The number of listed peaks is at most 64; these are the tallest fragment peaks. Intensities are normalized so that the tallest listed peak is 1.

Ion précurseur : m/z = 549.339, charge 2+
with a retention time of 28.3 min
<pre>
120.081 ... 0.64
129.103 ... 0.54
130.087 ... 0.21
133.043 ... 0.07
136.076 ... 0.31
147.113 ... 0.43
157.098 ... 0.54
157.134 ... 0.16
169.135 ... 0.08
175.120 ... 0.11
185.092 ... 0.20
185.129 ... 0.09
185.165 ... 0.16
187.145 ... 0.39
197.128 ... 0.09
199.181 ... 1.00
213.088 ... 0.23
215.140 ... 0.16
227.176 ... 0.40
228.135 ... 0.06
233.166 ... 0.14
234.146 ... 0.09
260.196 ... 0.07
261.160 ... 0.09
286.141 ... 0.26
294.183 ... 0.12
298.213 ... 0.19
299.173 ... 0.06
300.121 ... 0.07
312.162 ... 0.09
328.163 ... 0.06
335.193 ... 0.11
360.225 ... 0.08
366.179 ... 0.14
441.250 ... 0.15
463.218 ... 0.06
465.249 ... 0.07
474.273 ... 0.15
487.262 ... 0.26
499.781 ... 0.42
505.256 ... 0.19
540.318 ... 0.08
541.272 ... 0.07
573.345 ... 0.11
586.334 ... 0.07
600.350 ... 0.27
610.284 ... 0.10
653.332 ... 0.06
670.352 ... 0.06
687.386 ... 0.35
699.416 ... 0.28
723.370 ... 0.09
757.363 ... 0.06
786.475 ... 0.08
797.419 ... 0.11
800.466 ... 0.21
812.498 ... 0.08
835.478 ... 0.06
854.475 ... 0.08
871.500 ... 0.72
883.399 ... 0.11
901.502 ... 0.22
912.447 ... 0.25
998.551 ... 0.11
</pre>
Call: LIALNVNNVK (prob. 99%)
Modified residues: none | Molecular formula: C49H88N14O14 | Backbone bonds with an ion: 6 of 9 | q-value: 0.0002 | Residues the ladder does not order: N5-V6, N8-V9
Fragment annotation:
<pre>
120.081 ... 0.64 (?)
129.103 ... 0.54 (y1-H2O)
130.087 ... 0.21 (y1-NH3)
133.043 ... 0.07 (?)
136.076 ... 0.31 (?)
147.113 ... 0.43 (y1)
157.098 ... 0.54 (?)
157.134 ... 0.16 (?)
169.135 ... 0.08 (?)
175.120 ... 0.11 (?)
185.092 ... 0.20 (?)
185.129 ... 0.09 (?)
185.165 ... 0.16 (?)
187.145 ... 0.39 (?)
197.128 ... 0.09 (?)
199.181 ... 1.00 (a2)
213.088 ... 0.23 (?)
215.140 ... 0.16 (?)
227.176 ... 0.40 (b2)
228.135 ... 0.06 (?)
233.166 ... 0.14 (?)
234.146 ... 0.09 (?)
260.196 ... 0.07 (?)
261.160 ... 0.09 (?)
286.141 ... 0.26 (?)
294.183 ... 0.12 (?)
298.213 ... 0.19 (b3)
299.173 ... 0.06 (internal-ALN)
300.121 ... 0.07 (?)
312.162 ... 0.09 (?)
328.163 ... 0.06 (internal-NVN)
335.193 ... 0.11 (?)
360.225 ... 0.08 (y3)
366.179 ... 0.14 (?)
441.250 ... 0.15 (?)
463.218 ... 0.06 (?)
465.249 ... 0.07 (?)
474.273 ... 0.15 (y4)
487.262 ... 0.26 (?)
499.781 ... 0.42 (?)
505.256 ... 0.19 (?)
540.318 ... 0.08 (?)
541.272 ... 0.07 (?)
573.345 ... 0.11 (?)
586.334 ... 0.07 (?)
600.350 ... 0.27 (?)
610.284 ... 0.10 (?)
653.332 ... 0.06 (?)
670.352 ... 0.06 (y6-NH3)
687.386 ... 0.35 (y6)
699.416 ... 0.28 (?)
723.370 ... 0.09 (?)
757.363 ... 0.06 (?)
786.475 ... 0.08 (?)
797.419 ... 0.11 (?)
800.466 ... 0.21 (y7)
812.498 ... 0.08 (?)
835.478 ... 0.06 (b8-NH3)
854.475 ... 0.08 (y8-NH3)
871.500 ... 0.72 (y8)
883.399 ... 0.11 (?)
901.502 ... 0.22 (?)
912.447 ... 0.25 (?)
998.551 ... 0.11 (?)
</pre>
Probable co-eluting peptide: SPDGAEVFFK/2 at m/z 548.77, with 185.092 b2, 294.183 y2, 300.121 b3, 441.250 y3, 540.318 y4, 797.419 y7, 912.447 y8

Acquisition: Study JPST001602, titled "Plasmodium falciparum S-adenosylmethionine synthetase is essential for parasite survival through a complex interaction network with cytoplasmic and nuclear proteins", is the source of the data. The digestion used trypsin. The method of fragmentation was HCD.